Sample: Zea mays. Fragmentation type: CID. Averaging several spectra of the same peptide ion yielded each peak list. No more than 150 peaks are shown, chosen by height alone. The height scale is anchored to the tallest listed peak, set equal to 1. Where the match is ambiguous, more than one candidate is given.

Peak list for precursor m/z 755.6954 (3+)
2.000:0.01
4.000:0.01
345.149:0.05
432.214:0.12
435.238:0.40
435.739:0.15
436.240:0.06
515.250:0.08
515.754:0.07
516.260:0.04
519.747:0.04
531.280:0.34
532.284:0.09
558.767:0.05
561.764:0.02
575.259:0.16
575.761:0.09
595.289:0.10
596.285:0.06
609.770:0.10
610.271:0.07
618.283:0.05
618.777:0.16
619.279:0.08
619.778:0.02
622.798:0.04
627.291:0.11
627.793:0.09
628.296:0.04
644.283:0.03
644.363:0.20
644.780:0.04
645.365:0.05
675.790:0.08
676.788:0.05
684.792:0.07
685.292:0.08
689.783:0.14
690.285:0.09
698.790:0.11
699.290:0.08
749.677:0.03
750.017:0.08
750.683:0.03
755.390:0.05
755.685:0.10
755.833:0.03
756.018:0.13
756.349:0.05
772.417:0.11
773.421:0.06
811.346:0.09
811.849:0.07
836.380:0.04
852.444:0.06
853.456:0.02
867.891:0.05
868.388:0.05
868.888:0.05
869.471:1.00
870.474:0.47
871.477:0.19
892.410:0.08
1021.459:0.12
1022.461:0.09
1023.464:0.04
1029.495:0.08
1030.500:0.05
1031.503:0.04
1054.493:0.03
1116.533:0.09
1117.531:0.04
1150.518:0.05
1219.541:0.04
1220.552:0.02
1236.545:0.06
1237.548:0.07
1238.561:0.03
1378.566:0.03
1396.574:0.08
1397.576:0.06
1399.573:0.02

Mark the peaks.
432.214 [y3 +EQR], 531.280 [y4 +V], 644.363 [y5 +I], 772.417 [y6 +Q], 869.471 [y7 +P], 435.238 [y7++], 1029.495 [y8 +C[+57.0215]], 515.250 [y8++], 1116.533 [y9 +S], 558.767 [y9++], 622.798 [y10++ +Q], 345.149 [b3 +SAW], 595.289 [b5 +IH], 892.410 [b8 +PEA], 1021.459 [b9 +E], 575.259 [b10++ +Q], 1236.545 [b11 +S], 618.777 [b11++], 1396.574 [b12 +C[+57.0215]], 698.790 [b12++], 811.346 [b14++ +PQ], 867.891 [b15++ +I], 852.444 [y7-NH3], 609.770 [b11-H2O++], 1378.566 [b12-H2O], 689.783 [b12-H2O++], 749.677 [p-H2O+++], 750.017 [p-NH3+++], 755.685 [p+++], 435.739 [y7++ iso1], 436.240 [y7++ iso2], 515.754 [y8++ iso1], 516.260 [y8++ iso2], 532.284 [y4 iso1], 575.761 [b10++ iso1], 596.285 [b5 iso1], 610.271 [b11-H2O++ iso1], 619.279 [b11++ iso1], 619.778 [b11++ iso2], 645.365 [y5 iso1], 690.285 [b12-H2O++ iso1], 699.290 [b12++ iso1], 756.018 [p+++ iso1], 756.349 [p+++ iso2], 773.421 [y6 iso1], 811.849 [b14++ iso1], 853.456 [y7-NH3 iso1], 868.388 [b15++ iso1], 868.888 [b15++ iso2], 870.474 [y7 iso1], 871.477 [y7 iso2], 1022.461 [b9 iso1], 1023.464 [b9 iso2], 1030.500 [y8 iso1], 1031.503 [y8 iso2], 1117.531 [y9 iso1], 1237.548 [b11 iso1], 1238.561 [b11 iso2], 1397.576 [b12 iso1]

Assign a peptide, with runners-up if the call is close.
SAWIHPEAEQSC[+57.0215]PQIVEQR
Probability correct: 99%

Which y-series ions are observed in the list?
y3, y4, y5, y6, y7, y8, y9 and y10.

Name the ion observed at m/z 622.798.
m/z 622.798 is identified as y10++, representing the last 10 residues (QSCPQIVEQR), charge 2+.